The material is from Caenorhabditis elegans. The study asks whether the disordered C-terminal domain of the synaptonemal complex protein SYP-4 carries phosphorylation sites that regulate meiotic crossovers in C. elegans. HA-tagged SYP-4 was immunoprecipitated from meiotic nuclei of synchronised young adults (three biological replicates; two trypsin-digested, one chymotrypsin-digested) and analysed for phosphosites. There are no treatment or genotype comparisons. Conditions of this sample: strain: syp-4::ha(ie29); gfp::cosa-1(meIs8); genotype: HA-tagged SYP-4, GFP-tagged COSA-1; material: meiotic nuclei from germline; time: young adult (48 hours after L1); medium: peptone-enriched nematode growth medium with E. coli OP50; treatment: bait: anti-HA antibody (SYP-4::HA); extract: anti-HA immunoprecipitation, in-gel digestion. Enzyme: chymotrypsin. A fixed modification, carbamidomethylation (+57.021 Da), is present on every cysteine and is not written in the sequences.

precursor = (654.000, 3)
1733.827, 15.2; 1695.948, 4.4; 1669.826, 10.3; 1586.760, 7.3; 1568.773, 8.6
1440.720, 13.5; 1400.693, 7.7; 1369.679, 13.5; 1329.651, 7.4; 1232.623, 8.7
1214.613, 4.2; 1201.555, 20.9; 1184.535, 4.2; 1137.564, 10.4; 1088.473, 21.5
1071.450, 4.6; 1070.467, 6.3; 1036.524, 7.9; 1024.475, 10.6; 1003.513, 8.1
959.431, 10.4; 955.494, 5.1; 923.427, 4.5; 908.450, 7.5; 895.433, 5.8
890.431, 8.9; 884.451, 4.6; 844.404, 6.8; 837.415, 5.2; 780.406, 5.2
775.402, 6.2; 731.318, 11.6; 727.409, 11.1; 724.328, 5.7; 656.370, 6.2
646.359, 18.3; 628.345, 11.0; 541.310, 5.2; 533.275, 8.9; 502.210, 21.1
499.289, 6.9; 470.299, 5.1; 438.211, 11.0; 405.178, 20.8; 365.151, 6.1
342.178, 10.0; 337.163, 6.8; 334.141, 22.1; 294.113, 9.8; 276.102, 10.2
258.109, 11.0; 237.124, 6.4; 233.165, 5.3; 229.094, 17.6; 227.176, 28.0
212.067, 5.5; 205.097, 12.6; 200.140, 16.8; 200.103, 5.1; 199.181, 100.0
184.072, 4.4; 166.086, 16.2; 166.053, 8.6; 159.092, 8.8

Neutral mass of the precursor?
1958.978 Da, obtained as 3 × (m/z − 1.00728).

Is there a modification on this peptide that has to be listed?
Yes, it bears oxidation on M17.

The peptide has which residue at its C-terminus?
M = methionine.

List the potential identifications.
IIFGEAKIEDLTQHAQM[+15.9949] (confidence 99%)

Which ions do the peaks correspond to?
- y1, 166.053
- a2, 199.181
- int AQ, 200.103
- int AK, 200.140
- int FG, 205.097
- b2, 227.176
- int GEA, 258.109
- y2-H2O, 276.102
- y2, 294.113
- int FGE, 334.141
- int QHA, 337.163
- y3, 365.151
- int FGEA, 405.178
- y4-CH4SO, 438.211
- y4, 502.210
- y6, 731.318
- y7-CH4SO, 780.406
- y7, 844.404
- y8-CH4SO, 895.433
- y8, 959.431
- y9-CH4SO, 1024.475
- y9-H2O, 1070.467
- y9-NH3, 1071.450
- y9, 1088.473
- y10-CH4SO, 1137.564
- y10-NH3, 1184.535
- y10, 1201.555
- y11, 1329.651
- y12, 1400.693
- y14, 1586.760
- y15-CH4SO, 1669.826
- y15, 1733.827

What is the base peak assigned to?
Assignment for m/z 199.181: a2, i.e. the first 2 residues (II), charge 1+, minus CO.